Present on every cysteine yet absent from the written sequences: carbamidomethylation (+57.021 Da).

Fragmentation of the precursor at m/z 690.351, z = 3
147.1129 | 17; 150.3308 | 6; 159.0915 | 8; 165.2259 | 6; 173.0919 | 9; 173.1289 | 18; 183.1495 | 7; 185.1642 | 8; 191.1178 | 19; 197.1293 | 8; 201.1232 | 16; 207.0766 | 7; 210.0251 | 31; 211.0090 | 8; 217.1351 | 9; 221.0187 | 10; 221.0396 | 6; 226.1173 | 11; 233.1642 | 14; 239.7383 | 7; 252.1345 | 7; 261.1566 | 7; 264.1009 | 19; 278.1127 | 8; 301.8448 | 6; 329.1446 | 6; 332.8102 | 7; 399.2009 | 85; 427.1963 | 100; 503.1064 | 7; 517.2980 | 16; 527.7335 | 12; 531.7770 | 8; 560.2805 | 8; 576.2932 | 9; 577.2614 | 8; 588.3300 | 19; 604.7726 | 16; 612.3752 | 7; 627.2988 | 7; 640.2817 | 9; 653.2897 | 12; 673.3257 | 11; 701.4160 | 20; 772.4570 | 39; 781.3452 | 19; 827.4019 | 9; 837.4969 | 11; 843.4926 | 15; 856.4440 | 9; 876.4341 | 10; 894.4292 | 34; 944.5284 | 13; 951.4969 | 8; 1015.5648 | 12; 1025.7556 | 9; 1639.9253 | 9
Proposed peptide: EGHSLEQLCATAALAGEAIK (50%); alternatively EGHSIEQLCATAALAGEAIK (50%)
Mass alone cannot separate the I and L versions.
Neutral mass: 2068.031 Da
Assigned peaks (best match): 147.1129: y(1), 329.1446: int. AGEA, 517.2980: y(5), 527.7335: b(9)^2, 588.3300: y(6), 604.7726: b(11)-H2O^2, 640.2817: b(12)-H2O^2, 653.2897: b(6), 701.4160: y(7), 772.4570: y(8), 781.3452: b(7), 843.4926: y(9), 876.4341: b(8)-H2O, 894.4292: b(8), 944.5284: y(10), 1015.5648: y(11)

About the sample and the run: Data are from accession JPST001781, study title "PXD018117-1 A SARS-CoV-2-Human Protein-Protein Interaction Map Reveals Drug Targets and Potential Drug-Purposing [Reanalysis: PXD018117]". The peptides come from proteins digested with trypsin. Which instrument? Q Exactive Plus.